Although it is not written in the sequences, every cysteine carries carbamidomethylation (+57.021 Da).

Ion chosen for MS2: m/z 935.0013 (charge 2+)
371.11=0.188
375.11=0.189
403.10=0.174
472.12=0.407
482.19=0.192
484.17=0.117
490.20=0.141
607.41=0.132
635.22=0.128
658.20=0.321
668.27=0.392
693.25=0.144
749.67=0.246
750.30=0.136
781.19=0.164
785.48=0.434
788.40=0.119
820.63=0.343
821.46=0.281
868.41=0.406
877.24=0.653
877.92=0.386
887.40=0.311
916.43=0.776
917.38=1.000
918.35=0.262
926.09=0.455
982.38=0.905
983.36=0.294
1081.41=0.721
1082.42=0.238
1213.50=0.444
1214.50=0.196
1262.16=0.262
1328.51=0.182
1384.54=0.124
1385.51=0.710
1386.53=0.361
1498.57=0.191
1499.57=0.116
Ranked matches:
1) DLAALGDK[+4.0251]VNSLGETAER[+6.0201], probability 0.99
PTMs: a SILAC label on K8 and a heavy SILAC label on R18
Formula: C71[13C]6H127[2H]4N23O30
Mass error: -0.2 ppm
Matched intensity: 63%
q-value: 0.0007
Taxon: Homo sapiens
Neutral mass: 1867.988 Da
Assignments:
m/z 482.19: y(4)
m/z 668.27: y(6)
m/z 781.19: y(7)
m/z 868.41: y(8)
m/z 982.38: y(9)
m/z 1081.41: y(10)
m/z 1213.50: y(11)
m/z 607.41: y(11)++
m/z 1328.51: y(12)
m/z 1385.51: y(13)
m/z 693.25: y(13)++
m/z 1498.57: y(14)
m/z 749.67: y(14)++
m/z 785.48: y(15)++
m/z 877.24: y(17)++
m/z 371.11: b(4)
m/z 484.17: b(5)
m/z 788.40: b(8)
m/z 887.40: b(9)
m/z 926.09: prec-H2O++
m/z 983.36: y(9) isotope
m/z 1082.42: y(10) isotope
m/z 1214.50: y(11) isotope
m/z 1386.53: y(13) isotope
m/z 1499.57: y(14) isotope

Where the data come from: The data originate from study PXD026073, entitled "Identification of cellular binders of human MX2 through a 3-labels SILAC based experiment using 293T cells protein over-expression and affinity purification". Species of origin: Homo sapiens. The study searches for cellular proteins that bind the interferon-induced antiviral protein MX2 in human 293T cells. Tagged MX2, MX1, the MX2 R11-13A mutant, GFP or GFP fused to the MX2 amino-terminal domain, or empty vector were over-expressed in cells labelled by 3-plex SILAC, affinity purified, pooled and compared by binding protein ratios. Sample conditions: strain: 293T; material: cell lysate; extract: streptavidin affinity purification. Proteolysis: trypsin. MS used: LTQ Orbitrap Velos. Fragment masses are of low resolution, good to about 0.5 m/z.